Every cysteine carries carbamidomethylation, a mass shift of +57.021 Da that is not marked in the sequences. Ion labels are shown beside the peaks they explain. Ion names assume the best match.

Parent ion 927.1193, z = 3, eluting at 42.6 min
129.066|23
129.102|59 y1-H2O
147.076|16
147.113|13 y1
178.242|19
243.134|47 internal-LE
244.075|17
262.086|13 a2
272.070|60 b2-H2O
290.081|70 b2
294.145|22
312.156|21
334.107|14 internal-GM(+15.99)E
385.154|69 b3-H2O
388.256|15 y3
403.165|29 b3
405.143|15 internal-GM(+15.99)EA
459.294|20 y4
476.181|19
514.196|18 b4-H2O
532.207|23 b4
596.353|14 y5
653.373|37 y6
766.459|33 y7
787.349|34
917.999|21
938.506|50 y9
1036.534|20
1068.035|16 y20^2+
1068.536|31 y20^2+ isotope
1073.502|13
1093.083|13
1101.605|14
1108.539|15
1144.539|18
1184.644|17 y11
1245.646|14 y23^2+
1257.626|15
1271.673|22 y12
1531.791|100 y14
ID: ECLEIGM(+15.99)EAAKPYSFVGDIGHAIQK
Certainty: 99%
Theoretical neutral mass: 2778.3357 Da
Explained intensity: 73%
Species: Prevotella intermedia
Neutral mass: 2778.336 Da
Order not shown by the fragments: E1-C2, G6-K11, P12-Y13, F15-V16, G17-D18, I23-Q24

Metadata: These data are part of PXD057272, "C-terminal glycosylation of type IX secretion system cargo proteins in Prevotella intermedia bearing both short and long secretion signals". Sample species: Prevotella intermedia ATCC 25611 = DSM 20706. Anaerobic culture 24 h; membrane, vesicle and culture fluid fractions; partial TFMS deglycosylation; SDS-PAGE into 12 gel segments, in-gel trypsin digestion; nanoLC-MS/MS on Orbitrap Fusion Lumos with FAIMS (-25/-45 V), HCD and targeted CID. The sample: strain: ATCC 25611; medium: brain-heart infusion and tryptic soy broth with hemin, vitamin K and cysteine; time: 24 h growth. Protease: trypsin. Data acquired on Orbitrap Fusion Lumos.